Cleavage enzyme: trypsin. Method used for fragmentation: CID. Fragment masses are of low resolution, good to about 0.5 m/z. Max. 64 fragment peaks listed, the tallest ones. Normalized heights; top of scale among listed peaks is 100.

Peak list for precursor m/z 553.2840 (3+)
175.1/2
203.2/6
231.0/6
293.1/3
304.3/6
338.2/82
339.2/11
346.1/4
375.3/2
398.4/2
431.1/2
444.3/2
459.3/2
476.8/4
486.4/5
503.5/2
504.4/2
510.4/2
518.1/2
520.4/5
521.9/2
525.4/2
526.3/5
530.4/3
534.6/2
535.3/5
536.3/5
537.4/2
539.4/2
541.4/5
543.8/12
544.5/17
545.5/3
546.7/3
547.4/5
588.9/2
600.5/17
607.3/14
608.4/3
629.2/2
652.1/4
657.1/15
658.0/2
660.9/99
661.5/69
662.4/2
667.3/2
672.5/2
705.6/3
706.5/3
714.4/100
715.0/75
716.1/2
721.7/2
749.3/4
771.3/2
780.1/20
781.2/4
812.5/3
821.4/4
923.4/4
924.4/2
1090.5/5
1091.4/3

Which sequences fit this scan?
VMDILDHVKPGDYR
How sure: confident, 99%

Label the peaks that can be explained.
203.2 -> a2, 231.0 -> b2, 304.3 -> y5++, 338.2 -> y2, 346.1 -> b3, 459.3 -> b4, 486.4 -> y8++, 526.3 -> b9++, 543.8 -> y9++, 600.5 -> y10++, 607.3 -> y5, 608.4 -> y5 iso1, 657.1 -> y11++, 660.9 -> b12++, 714.4 -> y12++, 780.1 -> y13++, 923.4 -> b8, 924.4 -> b8 iso1